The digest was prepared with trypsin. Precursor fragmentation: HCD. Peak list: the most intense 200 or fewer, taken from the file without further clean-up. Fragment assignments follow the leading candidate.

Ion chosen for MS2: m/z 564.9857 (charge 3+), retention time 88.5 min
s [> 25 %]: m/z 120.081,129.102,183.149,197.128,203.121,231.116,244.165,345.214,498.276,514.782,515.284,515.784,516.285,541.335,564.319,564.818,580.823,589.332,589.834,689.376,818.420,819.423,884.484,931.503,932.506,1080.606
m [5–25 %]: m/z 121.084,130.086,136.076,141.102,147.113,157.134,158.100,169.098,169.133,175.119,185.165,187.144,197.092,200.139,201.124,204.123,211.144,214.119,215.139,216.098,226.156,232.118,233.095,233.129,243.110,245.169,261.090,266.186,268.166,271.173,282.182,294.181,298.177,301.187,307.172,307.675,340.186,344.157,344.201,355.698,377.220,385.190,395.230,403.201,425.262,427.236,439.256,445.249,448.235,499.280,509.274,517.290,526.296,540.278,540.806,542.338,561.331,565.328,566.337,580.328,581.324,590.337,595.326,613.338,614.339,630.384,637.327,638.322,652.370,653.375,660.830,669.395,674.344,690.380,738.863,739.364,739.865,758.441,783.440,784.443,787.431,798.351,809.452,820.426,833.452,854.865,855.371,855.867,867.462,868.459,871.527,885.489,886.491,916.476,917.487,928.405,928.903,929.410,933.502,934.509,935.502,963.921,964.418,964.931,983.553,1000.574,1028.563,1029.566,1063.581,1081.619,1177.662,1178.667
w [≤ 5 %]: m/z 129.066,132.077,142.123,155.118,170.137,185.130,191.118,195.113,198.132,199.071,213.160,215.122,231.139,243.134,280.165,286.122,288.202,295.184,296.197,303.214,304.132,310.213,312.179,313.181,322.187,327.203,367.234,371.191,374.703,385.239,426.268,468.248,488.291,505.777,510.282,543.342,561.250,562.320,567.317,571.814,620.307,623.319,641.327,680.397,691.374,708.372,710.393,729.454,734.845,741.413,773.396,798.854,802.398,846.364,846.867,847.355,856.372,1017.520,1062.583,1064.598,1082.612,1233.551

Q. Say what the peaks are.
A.
mz,ion
147.113,y1+ +K
244.165,y2+ +P
345.214,y3+ +T
541.335,y5+ +PV
271.173,y5++
669.395,y6+ +Q
783.440,y7+ +N
884.484,y8+ +T
983.553,y9+ +V
1080.606,y10+ +P
540.806,y10++
1177.662,y11+ +P
589.332,y11++
231.116,b2+ +MV
344.201,b3+ +I
445.249,b4+ +T
613.338,b6+ +AP
710.393,b7+ +P
809.452,b8+ +V
129.102,y1-H2O+
130.086,y1-NH3+
226.156,y2-H2O+
327.203,y3-H2O+
652.370,y6-NH3+
867.462,y8-NH3+
1063.581,y10-NH3+
580.328,y11-H2O++
580.823,y11-NH3++
427.236,b4-H2O+
498.276,b5-H2O+
595.326,b6-H2O+
203.121,a2+
141.102,internal AP-CO
169.098,internal AP
169.133,internal PV-CO
185.165,internal VI-CO
187.144,internal IT-CO
195.113,internal PP
197.128,internal PV
201.124,internal VT
213.160,internal VI
215.139,internal IT
216.098,internal TN
243.110,internal NQ
280.165,internal PVT-H2O
294.181,internal PPV
298.177,internal PVT
344.157,internal TNQ
395.230,internal PPVT
509.274,internal PPVTN
540.278,internal PVTNQ
637.327,internal PPVTNQ
170.137,internal PV-CO isotope
198.132,internal PV isotope
204.123,a2+ isotope
232.118,b2+ isotope
245.169,y2+ isotope
295.184,internal PPV isotope
499.280,b5-H2O+ isotope
510.282,internal PPVTN isotope
542.338,y5+ isotope
543.342,y5+ 2nd isotope
581.324,y11-NH3++ isotope
589.834,y11++ isotope
590.337,y11++ 2nd isotope
614.339,b6+ isotope
653.375,y6-NH3+ isotope
784.443,y7+ isotope
868.459,y8-NH3+ isotope
885.489,y8+ isotope
886.491,y8+ 2nd isotope
1081.619,y10+ isotope
1178.667,y11+ isotope

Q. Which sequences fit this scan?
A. MVITAPPVTNQPVTPK (almost certain, 99%)